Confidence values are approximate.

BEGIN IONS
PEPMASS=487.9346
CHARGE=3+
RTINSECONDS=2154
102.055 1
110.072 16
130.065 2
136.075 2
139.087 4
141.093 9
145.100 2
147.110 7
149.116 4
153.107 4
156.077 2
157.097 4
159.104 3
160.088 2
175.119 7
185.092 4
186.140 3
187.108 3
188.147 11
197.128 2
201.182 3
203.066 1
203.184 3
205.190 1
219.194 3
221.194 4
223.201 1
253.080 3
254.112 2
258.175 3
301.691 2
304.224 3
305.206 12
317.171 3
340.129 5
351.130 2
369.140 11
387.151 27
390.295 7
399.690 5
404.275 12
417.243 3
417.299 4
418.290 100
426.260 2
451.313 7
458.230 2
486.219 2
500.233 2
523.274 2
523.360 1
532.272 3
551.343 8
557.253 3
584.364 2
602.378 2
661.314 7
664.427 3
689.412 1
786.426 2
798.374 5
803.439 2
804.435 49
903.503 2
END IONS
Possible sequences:
1) (+304.21)-VFLHEDLER 0.99
Modifications: an iTRAQ 8-plex tag on the N-terminus | Calculated monoisotopic mass: 1460.7930 Da | Precursor error: -7.6 ppm | Intensity explained: 17% | Backbone bonds with an ion: 7 of 8 | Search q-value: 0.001 | Protein match: Putative vanin-like protein 2 isoform X1 (C7M84_015054, A0A3R7Q2K0) | Taxon: Penaeus vannamei | Measured neutral mass: 1460.782 Da
Labelled peaks: {"102.055": "E immonium", "110.072": "H immonium", "175.119": "y1", "399.690": "y6^2", "404.275": "b1", "417.243": "y3", "523.360": "a2", "532.272": "y4", "551.343": "b2", "661.314": "y5", "664.427": "b3", "798.374": "y6"}

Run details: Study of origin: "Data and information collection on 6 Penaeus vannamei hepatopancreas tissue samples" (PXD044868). The sample was obtained from Penaeus vannamei. Sample conditions: material: hepatopancreas; treatment: white spot syndrome virus infection; time: 12 h post infection. Digestion of the proteins employed trypsin. Mass spectrometer: Q Exactive HF.